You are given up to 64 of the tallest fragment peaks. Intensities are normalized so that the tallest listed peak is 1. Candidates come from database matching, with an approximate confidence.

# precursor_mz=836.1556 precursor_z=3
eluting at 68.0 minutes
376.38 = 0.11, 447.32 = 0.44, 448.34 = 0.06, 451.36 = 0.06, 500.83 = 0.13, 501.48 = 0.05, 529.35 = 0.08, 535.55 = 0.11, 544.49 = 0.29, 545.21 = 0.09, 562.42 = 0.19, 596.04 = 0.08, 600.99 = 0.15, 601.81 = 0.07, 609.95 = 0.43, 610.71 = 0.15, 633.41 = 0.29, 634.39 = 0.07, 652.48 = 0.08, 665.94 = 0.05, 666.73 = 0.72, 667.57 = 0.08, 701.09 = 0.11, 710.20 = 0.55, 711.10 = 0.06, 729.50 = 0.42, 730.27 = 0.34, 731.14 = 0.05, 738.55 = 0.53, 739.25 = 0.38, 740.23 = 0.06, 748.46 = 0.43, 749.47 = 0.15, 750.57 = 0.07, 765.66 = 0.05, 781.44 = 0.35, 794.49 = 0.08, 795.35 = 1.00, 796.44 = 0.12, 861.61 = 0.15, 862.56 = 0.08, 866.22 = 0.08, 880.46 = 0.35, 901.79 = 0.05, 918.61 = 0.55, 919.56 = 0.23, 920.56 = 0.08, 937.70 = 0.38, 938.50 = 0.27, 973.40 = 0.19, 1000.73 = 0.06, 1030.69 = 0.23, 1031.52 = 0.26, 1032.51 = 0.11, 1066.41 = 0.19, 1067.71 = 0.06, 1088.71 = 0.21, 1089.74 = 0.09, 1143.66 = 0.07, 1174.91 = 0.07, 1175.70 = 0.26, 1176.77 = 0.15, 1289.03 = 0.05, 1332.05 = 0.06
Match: [TMT6plex]-TK[TMT6plex]NVVSMLSGLGLDADAK[TMT6plex]
Match confidence: very high
Molecular formula: C101[13C]12H195N24[15N]3O33S; Calculated monoisotopic mass: 2505.4445 Da; Matched intensity: 74%; From protein: Large ribosomal subunit protein uL4c (PECAL_1P05970, A0A8J2S401); Position in protein: 171-188; Taxon: Pelagomonas calceolata; Observed mass: 2505.445 Da; Order not fixed by the main ion series: T1-V4
Assignments:
y1 376.38
y2 447.32
y2 13C 448.34
b4 2+ 451.36
b5 2+ 500.83
b6 2+ 544.49
y9 2+ 545.21
y3 562.42
b7 2+ 609.95
y4 633.41
y4 13C 634.39
b8 2+ 666.73
b9-H2O 2+ 701.09
b9 2+ 710.20
b10-H2O 2+ 729.50
b10 2+ 738.55
y5 748.46
y5 13C 749.47
b11 2+ 795.35
y6 861.61
y6 13C 862.56
b13 2+ 880.46
y7 918.61
y7 13C 919.56
b14 2+ 937.70
b15 2+ 973.40
b5 1000.73
b16 2+ 1030.69
y8 1031.52
y8 13C 1032.51
b17 2+ 1066.41
y9 or y17 2+ 1088.71
y10 1175.70
y10 13C 1176.77

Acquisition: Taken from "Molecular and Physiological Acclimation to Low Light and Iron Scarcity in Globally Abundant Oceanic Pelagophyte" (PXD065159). This sample is of Pelagomonas calceolata origin. The sample: strain: CCMP1756; material: cells; medium: Aquil synthetic seawater; mixed conditions: iron replete, deplete and resupply at high and low light, day and night, plus pooled reference; fraction: 3. Protease: trypsin. Fragmentation: CID; instrument: LTQ Orbitrap Velos. Fragments were measured at unit resolution, so match them within 0.5 m/z.